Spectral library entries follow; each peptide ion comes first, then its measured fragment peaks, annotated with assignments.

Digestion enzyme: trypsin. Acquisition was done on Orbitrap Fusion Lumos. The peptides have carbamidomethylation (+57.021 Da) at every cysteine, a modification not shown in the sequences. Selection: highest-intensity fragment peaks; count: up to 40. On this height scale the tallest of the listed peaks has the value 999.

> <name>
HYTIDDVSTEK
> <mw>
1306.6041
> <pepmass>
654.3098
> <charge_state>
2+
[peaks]
129.101, 211 <y1-H2O>; 130.085, 126 <y1-NH3>; 136.075, 122 <imm Y>; 138.066, 68
147.112, 216 <y1>; 175.118, 50; 215.139, 72 <int. TI>; 228.113, 124
240.134, 48; 258.144, 174 <y2-H2O>; 265.117, 59 <int. YT>; 273.134, 882 <a2>
276.155, 100 <y2>; 301.130, 999 <b2>; 338.136, 53; 340.141, 134
344.145, 55 <int. IDD>; 377.204, 177 <y3>; 402.179, 77 <b3>; 445.194, 94 <int. TIDD>
464.236, 350 <y4>; 497.251, 47 <b4-H2O>; 515.260, 57 <b4>; 544.262, 53
563.306, 195 <y5>; 630.291, 88 <b5>; 678.332, 155 <y6>; 727.310, 84 <b6-H2O>
745.322, 348 <b6>; 793.363, 202 <y7>; 816.392, 44 <a7>; 844.391, 104 <b7>
906.448, 139 <y8>; 913.414, 73 <b8-H2O>; 971.459, 44; 989.483, 97 <y9-H2O>
1007.498, 649 <y9>; 1152.551, 48 <y10-H2O>; 1170.565, 377 <y10>; 1289.603, 127
$$$$
How sure: 99%

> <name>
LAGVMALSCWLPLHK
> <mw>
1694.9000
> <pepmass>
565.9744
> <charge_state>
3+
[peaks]
147.113, 87 <y1>; 157.134, 348 <a2>; 159.092, 122 <imm W>; 169.097, 127
175.119, 76; 185.128, 259 <b2>; 203.085, 121 <int. MA>; 226.119, 74
228.135, 96 <int. AGV>; 242.150, 179 <b3>; 266.161, 96 <y2-H2O>; 284.172, 305 <y2>
288.138, 140 <int. GVM>; 313.225, 121 <a4>; 340.162, 110; 341.219, 62 <b4>
348.203, 93 <int. PLH>; 359.176, 135 <int. AGVM>; 425.251, 67; 453.245, 219
476.299, 73 <y4-H2O>; 494.309, 999 <y4>; 538.334, 64; 543.295, 66 <b6>
548.296, 72; 607.394, 227 <y5>; 619.348, 64; 690.385, 87
735.371, 141; 771.509, 64; 793.476, 208 <y6>; 834.437, 122
850.577, 367; 953.500, 255 <y7>; 1018.434, 93; 1040.534, 720 <y8>
1097.573, 149; 1153.617, 411 <y9>; 1224.660, 312 <y10>; 1355.703, 119 <y11>
$$$$
How sure: 99%

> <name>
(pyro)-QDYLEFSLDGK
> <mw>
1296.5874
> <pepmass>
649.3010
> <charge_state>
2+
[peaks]
120.075, 134; 129.102, 169 <y1-H2O>; 130.086, 52 <y1-NH3>; 136.075, 688 <imm Y>
147.112, 135 <y1>; 173.129, 77 <int. SL-CO>; 175.119, 90; 201.123, 177 <int. SL>
204.134, 396 <y2>; 215.138, 89 <int. LE-CO>; 219.149, 62; 229.119, 69 <int. LD>
235.109, 145 <int. FS>; 243.134, 174 <int. LE>; 244.165, 72; 247.143, 46
249.124, 53 <int. EF-CO>; 249.159, 90; 277.118, 54 <int. EF>; 316.150, 61 <int. SLD>
319.161, 441 <y3>; 344.124, 76; 346.140, 98 <int. EFS-H2O>; 362.135, 202 <a3>
364.150, 54 <int. EFS>; 371.239, 81; 390.130, 215 <b3>; 432.244, 234 <y4>
457.210, 66; 463.218, 66 <int. FSLD>; 475.218, 137 <a4>; 501.264, 56 <y5-H2O>
503.215, 166 <b4>; 519.277, 613 <y5>; 666.345, 999 <y6>; 777.380, 298 <y7-H2O>
795.387, 789 <y7>; 827.536, 47; 908.464, 166 <y8>; 1112.679, 50
$$$$
How sure: 99%